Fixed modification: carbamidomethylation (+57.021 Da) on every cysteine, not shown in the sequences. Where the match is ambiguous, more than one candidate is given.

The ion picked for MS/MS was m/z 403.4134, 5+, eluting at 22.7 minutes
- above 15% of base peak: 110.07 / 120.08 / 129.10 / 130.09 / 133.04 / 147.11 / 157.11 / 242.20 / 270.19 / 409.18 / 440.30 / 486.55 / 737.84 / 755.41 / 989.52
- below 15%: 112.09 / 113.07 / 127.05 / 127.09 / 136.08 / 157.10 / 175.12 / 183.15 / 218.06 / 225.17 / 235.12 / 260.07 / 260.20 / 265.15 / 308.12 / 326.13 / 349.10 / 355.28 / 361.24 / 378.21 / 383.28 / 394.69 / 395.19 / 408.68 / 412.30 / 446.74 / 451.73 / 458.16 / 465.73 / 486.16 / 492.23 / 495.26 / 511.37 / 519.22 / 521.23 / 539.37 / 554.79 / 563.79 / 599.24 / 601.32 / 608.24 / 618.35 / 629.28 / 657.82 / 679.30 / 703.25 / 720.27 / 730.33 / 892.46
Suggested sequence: RILGVCGMHPHHQETLK [secure, 99%]
PTMs: only the fixed ones | Molecular formula: C86H141N29O23S2 | Theoretical neutral mass: 2012.0197 Da | Mass error: +5.4 ppm | Intensity explained: 77% | Source protein: Caspase-2 (CASP2, P42575) | Position in protein: 25-41 | Measured neutral mass: 2012.031 Da
Fragment assignments: immonium H at 110.07; immonium R-NH3 at 112.09; b2-NH3 2+ at 127.09; y1-H2O at 129.10; y1-NH3 at 130.09; immonium C(cam) at 133.04; y1 at 147.11; internal-GV at 157.10; internal-CG at 218.06; internal-HP at 235.12; a2 at 242.20; y2 at 260.20; b2 at 270.19; internal-GMH at 326.13; internal-CGM at 349.10; a3 at 355.28; y3 at 361.24; y6 2+ at 378.21; b3 at 383.28; a4 at 412.30; b4 at 440.30; y7 2+ at 446.74; internal-CGMH at 486.16; y12 3+ at 492.23; y8 2+ at 495.26; a5 at 511.37; b5 at 539.37; y9-H2O 2+ at 554.79; y9 2+ at 563.79; y5-NH3 at 601.32; y5 at 618.35; internal-PHHQE at 629.28; y11 2+ at 657.82; internal-PHHQET at 730.33; y12 2+ at 737.84; y6 at 755.41; y7 at 892.46; y8 at 989.52

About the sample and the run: Biological source: Homo sapiens. Protein digestion was performed with trypsin. Fragmentation was done with HCD.